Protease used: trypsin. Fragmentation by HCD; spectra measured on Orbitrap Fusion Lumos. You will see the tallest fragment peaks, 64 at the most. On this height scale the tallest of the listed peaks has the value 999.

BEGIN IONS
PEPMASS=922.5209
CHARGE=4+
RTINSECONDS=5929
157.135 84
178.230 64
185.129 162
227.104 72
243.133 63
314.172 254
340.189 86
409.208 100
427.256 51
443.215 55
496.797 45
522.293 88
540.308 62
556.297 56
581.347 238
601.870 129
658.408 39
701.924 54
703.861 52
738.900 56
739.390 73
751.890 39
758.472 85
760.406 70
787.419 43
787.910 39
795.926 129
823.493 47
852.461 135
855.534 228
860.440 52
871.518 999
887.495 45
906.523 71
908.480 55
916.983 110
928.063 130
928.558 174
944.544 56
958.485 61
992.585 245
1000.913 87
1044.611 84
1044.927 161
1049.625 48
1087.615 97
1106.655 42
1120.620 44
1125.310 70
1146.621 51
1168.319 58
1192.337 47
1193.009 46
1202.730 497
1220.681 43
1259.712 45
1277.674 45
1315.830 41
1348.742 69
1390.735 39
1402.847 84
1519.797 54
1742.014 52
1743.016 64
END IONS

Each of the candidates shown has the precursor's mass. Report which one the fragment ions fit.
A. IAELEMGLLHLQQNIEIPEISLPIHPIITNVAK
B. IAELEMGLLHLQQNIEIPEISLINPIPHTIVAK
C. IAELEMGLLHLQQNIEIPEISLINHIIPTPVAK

Answer A: IAELEMGLLHLQQNIEIPEISLPIHPIITNVAK.

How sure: 99%
Peak assignments: a2 = 157.14, b2 = 185.13, int. PE = 227.10, int. EL = 243.13, b3 = 314.17, int. EIP = 340.19, b4 = 427.26, int. AELE = 443.22, y9(2+) = 496.80, int. PEISL = 540.31, b5 = 556.30, y16(3+) = 581.35, y11(2+) = 601.87, y12(2+) = 658.41, y13(2+) = 701.92, b13(2+) = 738.90, y7 = 758.47, b14-NH3(2+) = 787.42, b14(2+) = 795.93, b15(2+) = 852.46, y8 = 855.53, y16(2+) = 871.52, y24(3+) = 906.52, b16-NH3(2+) = 908.48, b16(2+) = 916.98, y17(2+) = 928.06, y17(2+)+i = 928.56, y9 = 992.59, y27(3+) = 1000.91, y28(3+) = 1044.61, y29(3+) = 1087.62, y30(3+) = 1125.31, y31(3+) = 1168.32, y11 = 1202.73, b11 = 1220.68, y12 = 1315.83, b12 = 1348.74, y13 = 1402.85, y16 = 1742.01, y16+i = 1743.02